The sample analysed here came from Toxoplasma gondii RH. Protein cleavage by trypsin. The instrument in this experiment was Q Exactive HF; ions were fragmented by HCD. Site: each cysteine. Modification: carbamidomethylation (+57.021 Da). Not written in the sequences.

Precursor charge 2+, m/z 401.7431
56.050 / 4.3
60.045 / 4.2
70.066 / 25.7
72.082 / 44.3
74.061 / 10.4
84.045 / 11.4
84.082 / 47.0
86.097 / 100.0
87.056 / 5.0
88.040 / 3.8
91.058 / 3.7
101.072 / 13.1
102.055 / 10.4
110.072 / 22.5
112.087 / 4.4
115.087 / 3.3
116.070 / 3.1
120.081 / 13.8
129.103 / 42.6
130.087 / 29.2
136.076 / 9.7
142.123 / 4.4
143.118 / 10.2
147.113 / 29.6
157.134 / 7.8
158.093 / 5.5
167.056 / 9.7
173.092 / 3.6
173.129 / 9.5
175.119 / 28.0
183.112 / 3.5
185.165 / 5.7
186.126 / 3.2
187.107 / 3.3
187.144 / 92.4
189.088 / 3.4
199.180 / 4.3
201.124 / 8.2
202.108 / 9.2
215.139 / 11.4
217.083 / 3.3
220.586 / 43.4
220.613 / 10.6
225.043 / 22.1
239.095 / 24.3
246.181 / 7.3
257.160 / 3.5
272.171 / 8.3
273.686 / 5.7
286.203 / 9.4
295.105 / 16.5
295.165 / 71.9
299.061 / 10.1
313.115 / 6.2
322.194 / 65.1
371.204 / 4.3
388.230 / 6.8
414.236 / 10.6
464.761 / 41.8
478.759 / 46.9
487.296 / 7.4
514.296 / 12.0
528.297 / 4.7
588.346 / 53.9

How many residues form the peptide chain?
Residues: 7.

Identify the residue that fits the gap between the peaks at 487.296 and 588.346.
Observed difference: 101.050. Matching residue: threonine (T). Residue mass: 101.048.

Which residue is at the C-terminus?
R, arginine.

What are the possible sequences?
TITVNVR (probable, 85%)

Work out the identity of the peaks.
175.119: y1 | 388.230: y3 | 487.296: y4 | 588.346: y5 | 215.139: b2 | 158.093: y1-NH3 | 257.160: y2-NH3 | 371.204: y3-NH3 | 74.061: a1 | 187.144: a2 | 414.236: int TVNV | 72.082: imm(V) | 86.097: imm(L/I) | 87.056: imm(N) | 112.087: imm(R-NH3)

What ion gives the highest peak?
m/z 86.097 is due to imm(L/I), that is, the immonium ion of leucine or isoleucine.

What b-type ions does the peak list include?
b2.

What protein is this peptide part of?
Rhoptry protein ROP12 (BN1205_045220, B9QFH2), residues 206 to 212.